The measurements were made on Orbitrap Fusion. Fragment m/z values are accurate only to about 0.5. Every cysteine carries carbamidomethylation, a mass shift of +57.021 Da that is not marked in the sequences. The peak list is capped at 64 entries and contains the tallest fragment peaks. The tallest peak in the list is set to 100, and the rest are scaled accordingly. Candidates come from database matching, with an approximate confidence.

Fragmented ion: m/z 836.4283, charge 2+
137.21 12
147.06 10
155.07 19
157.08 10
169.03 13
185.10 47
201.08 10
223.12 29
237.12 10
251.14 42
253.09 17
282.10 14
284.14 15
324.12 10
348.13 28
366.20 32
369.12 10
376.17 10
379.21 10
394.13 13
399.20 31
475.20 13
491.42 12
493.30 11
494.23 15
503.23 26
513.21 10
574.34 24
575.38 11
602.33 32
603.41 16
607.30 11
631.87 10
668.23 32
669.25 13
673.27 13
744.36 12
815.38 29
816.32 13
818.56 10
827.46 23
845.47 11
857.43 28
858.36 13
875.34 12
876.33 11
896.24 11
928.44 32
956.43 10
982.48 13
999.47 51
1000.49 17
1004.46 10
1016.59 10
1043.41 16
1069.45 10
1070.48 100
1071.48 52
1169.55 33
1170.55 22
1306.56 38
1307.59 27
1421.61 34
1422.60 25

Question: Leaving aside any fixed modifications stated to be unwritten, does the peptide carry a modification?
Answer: Yes. The peptide carries the following: a heavy SILAC label on R15.

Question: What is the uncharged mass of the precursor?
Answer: With 1.00728 as the proton mass, (m/z − 1.00728) × 2 = 1670.842 Da.

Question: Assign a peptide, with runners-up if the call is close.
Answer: HLDHVAALFPGDVDR[Label:13C(6)15N(4)] (prob. 99%)

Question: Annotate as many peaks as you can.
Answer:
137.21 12 ?
147.06 10 ?
155.07 19 ?
157.08 10 ?
169.03 13 ?
185.10 47 y1
201.08 10 ?
223.12 29 a2
237.12 10 ?
251.14 42 b2
253.09 17 ?
282.10 14 y2-18
284.14 15 ?
324.12 10 ?
348.13 28 b3-18
366.20 32 b3
369.12 10 ?
376.17 10 ?
379.21 10 ?
394.13 13 ?
399.20 31 y3
475.20 13 a4
491.42 12 ?
493.30 11 ?
494.23 15 ?
503.23 26 b4
513.21 10 ?
574.34 24 a5
575.38 11 ?
602.33 32 b5
603.41 16 b5+i
607.30 11 ?
631.87 10 ?
668.23 32 y6
669.25 13 y6+i
673.27 13 b6
744.36 12 b7
815.38 29 y7
816.32 13 y7+i
818.56 10 ?
827.46 23 parent-18^2
845.47 11 ?
857.43 28 b8
858.36 13 b8+i
875.34 12 ?
876.33 11 ?
896.24 11 ?
928.44 32 y8
956.43 10 ?
982.48 13 y9-17
999.47 51 y9
1000.49 17 y9+i
1004.46 10 b9
1016.59 10 ?
1043.41 16 ?
1069.45 10 ?
1070.48 100 y10
1071.48 52 y10+i
1169.55 33 y11
1170.55 22 y11+i
1306.56 38 y12
1307.59 27 y12+i
1421.61 34 y13
1422.60 25 y13+i

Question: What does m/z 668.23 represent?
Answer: Identity of m/z 668.23: y6 - the last 6 residues (PGDVDR), charge 1+.

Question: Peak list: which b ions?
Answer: b2, b3, b4, b5, b6, b7, b8 and b9.